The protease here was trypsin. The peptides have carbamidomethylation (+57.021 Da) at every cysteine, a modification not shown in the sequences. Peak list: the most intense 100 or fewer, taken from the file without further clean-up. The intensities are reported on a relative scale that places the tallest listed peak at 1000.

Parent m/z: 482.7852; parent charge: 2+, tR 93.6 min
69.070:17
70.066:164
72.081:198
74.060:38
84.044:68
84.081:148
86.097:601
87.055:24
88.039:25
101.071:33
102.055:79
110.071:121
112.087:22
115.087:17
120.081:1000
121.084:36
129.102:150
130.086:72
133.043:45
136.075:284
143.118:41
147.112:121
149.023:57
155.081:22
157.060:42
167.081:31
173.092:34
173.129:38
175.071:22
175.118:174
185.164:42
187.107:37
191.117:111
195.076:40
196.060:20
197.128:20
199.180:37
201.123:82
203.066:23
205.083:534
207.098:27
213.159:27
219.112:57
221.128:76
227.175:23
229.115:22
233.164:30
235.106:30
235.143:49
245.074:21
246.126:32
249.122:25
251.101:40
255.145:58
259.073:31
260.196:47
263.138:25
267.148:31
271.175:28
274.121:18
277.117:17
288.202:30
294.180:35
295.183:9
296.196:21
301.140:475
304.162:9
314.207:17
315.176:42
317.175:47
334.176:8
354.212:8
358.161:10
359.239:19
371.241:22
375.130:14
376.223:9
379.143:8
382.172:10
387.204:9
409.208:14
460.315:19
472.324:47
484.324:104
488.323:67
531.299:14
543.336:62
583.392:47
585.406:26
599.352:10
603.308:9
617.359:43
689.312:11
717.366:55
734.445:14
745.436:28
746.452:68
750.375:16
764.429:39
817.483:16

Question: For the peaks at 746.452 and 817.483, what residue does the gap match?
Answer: The gap is 71.031, which matches alanine (A), residue mass 71.037.

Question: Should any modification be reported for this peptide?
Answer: Modifications to report: none.

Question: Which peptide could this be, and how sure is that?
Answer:
  FAYVLVPR: very likely, 95%

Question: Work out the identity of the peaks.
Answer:
* 120.081 = Imm-F
* 86.097 = Imm-L/I
* 136.075 = Imm-Y
* 72.081 = Imm-V
* 175.118 = y1
* 70.066 = Imm-P
* 191.117 = a2
* 746.452 = y6
* 255.145 = y2-17
* 219.112 = b2
* 235.143 = int(YV-28)
* 583.392 = y5
* 185.164 = int(VL-28)
* 121.084 = Imm-F isotope
* 235.106 = int(AY)
* 213.159 = int(VL)
* 263.138 = int(YV)
* 112.087 = Imm-R-17
* 371.241 = y3
* 197.128 = int(VP)
* 817.483 = y7
* 382.172 = b3
* 376.223 = int(YVL)
* 354.212 = y3-17
* 334.176 = int(AYV)

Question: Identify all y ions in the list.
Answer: y1, y3, y5, y6 and y7.

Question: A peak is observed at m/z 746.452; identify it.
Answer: For m/z 746.452, the assignment is y6: the last 6 residues (YVLVPR), charge 1+.